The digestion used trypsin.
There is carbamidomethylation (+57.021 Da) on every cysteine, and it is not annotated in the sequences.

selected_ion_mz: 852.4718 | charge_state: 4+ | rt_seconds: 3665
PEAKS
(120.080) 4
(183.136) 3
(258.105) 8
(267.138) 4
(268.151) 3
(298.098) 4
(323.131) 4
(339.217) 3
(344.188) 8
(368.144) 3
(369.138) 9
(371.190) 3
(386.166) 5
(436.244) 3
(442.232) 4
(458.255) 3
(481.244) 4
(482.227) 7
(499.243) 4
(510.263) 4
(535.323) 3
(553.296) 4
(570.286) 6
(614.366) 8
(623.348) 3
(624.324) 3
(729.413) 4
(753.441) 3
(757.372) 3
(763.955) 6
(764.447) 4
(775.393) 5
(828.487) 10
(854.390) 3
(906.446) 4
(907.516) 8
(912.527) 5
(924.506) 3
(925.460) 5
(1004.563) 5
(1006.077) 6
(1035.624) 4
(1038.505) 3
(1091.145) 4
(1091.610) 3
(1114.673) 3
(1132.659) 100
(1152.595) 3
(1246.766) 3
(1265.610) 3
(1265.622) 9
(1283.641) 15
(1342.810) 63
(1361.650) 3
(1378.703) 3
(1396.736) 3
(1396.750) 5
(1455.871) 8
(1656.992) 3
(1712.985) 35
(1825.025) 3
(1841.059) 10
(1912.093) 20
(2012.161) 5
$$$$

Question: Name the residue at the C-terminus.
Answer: K (lysine).

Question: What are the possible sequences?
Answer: LTFFNSTLNTSGLVAQGEALPIPGAHRPGLVTK (99%)

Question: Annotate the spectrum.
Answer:
y(6) 614.366
y(8) 907.516
y(10) 1035.624
y(11) 1132.659
y(13) 1342.810
y(14) 1455.871
y(15)^2+ 763.955
y(16)^2+ 828.487
y(17) 1712.985
y(18) 1841.059
y(19) 1912.093
y(20)^2+ 1006.077
y(22)^2+ 1091.145
b(8) 924.506
b(9) 1038.505
b(12) 1283.641
b(13) 1396.736
y(7)-17 753.441
y(11)-18 1114.673
y(18)-17^2+ 912.527
b(3)-18 344.188
b(8)-18 906.446
b(12)-18 1265.622
b(13)-18 1378.703
int GEA 258.105
int GEAL 371.190
int AQGE 386.166
immonium F 120.080
y(15)^2+ iso1 764.447

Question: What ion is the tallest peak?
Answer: The signal at m/z 1132.659 corresponds to y(11), namely the last 11 residues (PGAHRPGLVTK), charge 1+.

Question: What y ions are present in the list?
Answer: y6, y8, y10, y11, y13, y14, y15, y16, y17, y18, y19, y20 and y22.